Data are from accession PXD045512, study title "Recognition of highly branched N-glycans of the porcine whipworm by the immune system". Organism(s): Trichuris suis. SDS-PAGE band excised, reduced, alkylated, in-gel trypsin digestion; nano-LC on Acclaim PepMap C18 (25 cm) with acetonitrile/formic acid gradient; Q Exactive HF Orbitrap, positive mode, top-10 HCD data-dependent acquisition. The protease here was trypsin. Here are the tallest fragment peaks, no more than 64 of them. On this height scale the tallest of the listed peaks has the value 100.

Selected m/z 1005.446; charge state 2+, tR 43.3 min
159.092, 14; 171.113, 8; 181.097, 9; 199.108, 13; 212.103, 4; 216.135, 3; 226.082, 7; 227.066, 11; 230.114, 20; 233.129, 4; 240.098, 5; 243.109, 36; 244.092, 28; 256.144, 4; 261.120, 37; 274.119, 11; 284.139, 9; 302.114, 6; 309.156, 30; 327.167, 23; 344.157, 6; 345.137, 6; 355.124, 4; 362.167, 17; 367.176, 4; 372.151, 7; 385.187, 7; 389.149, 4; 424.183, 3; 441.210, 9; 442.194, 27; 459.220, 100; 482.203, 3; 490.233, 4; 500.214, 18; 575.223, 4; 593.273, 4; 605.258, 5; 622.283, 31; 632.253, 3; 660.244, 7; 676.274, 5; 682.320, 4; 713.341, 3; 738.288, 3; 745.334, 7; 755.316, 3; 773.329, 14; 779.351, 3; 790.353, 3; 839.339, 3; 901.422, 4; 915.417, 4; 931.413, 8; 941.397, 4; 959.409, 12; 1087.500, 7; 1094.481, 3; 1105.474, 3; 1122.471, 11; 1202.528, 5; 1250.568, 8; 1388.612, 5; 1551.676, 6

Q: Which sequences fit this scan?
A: DWKPWTDC(+57.02)LWYPTQN - 99%

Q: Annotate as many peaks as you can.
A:
261.120	y(2)
362.167	y(3)
459.220	y(4)
622.283	y(5)
302.114	b(2)
713.341	b(5)
1202.528	b(9)
1388.612	b(10)
1551.676	b(11)
243.109	y(2)-H2O
244.092	y(2)-NH3
344.157	y(3)-H2O
345.137	y(3)-NH3
441.210	y(4)-H2O
442.194	y(4)-NH3
605.258	y(5)-NH3
790.353	y(6)-H2O
274.119	a(2)
171.113	int(PT-CO)
181.097	int(PT-H2O)
199.108	int(PT)
212.103	int(TQ-H2O)
230.114	int(TQ)
256.144	int(PW-CO)
284.139	int(PW)
309.156	int(PTQ-H2O)
327.167	int(PTQ)
367.176	int(PWT-H2O)
385.187	int(PWT)
389.149	int(DC(+57.02)L)
490.233	int(YPTQ)
500.214	int(PWTD)
660.244	int(PWTDC(+57.02))
773.329	int(PWTDC(+57.02)L)
159.092	W immonium

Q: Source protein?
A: Uncharacterized protein (M513_10152, A0A085LVK4), residues 32 to 46 (other genes whose proteins hold it: 1).

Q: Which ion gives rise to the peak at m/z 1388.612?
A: The ion observed at m/z 1388.612 is b(10). It represents the first 10 residues (DWKPWTDCLW), charge 1+.

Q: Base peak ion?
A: Ion y(4) is the peak at m/z 459.220: the last 4 residues (PTQN), charge 1+.

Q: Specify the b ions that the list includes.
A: b2, b5, b9, b10 and b11.